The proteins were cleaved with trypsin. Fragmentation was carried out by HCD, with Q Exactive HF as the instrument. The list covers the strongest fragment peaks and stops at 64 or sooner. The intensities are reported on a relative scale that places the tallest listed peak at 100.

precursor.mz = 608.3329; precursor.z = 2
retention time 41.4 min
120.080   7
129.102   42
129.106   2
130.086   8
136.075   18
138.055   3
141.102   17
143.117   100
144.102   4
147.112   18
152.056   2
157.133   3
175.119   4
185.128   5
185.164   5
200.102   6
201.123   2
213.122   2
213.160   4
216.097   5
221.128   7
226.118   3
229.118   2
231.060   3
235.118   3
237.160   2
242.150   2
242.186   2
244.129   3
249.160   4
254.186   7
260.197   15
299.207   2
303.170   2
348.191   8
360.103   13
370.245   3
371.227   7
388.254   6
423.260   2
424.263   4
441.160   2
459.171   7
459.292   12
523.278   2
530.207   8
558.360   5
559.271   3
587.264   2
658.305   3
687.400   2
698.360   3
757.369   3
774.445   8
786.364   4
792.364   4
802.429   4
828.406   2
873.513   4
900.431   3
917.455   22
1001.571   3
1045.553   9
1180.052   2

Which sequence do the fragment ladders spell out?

In neutral form, the 2+ precursor at m/z 608.3329 has a mass of 1214.651 Da.

y series, read from the C-terminus, starting from water plus a proton (19.018):
y1 147.112: +128.094 = K
y2 260.197: +113.085 = L/I
y3 388.254: +128.057 = Q
y4 459.292: +71.038 = A
y5 558.360: +99.068 = V
y6 687.400: +129.040 = E
y7 802.429: +115.029 = D
y8 917.455: +115.026 = D
y9 1045.553: +128.098 = K
Delta (MH+ - last y): 170.11 = L/I with the terminal +57.02

b ions, from the N-terminus, starting at a proton (1.007):
b ion 299.207: +298.200 = an unread stretch
b ion 658.305: +359.098 = an unread stretch
b ion 757.369: +99.064 = V
b ion 828.406: +71.037 = A
Difference between MH+ less water and the last b ion: 369.24 = an unread stretch

With a calculated mass of 1214.651 Da, [+57.0215]-LKDDEVAQLK is the matched peptide. These steps cannot tell L from I.

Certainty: 90%
Ion assignments: 147.112 (y1), 260.197 (y2), 388.254 (y3), 459.292 (y4), 558.360 (y5), 687.400 (y6), 802.429 (y7), 917.455 (y8), 1045.553 (y9), 523.278 (y9++), 299.207 (b2), 658.305 (b5), 757.369 (b6), 828.406 (b7), 129.102 (y1-H2O), 130.086 (y1-NH3), 242.186 (y2-H2O), 370.245 (y3-H2O), 371.227 (y3-NH3), 900.431 (y8-NH3), 143.117 (a1), 200.102 (int(AQ)), 201.123 (int(EV-CO)), 229.118 (int(EV)), 231.060 (int(DD)), 242.150 (int(QL)), 244.129 (int(KD)), 360.103 (int(DDE)), 459.171 (int(DDEV))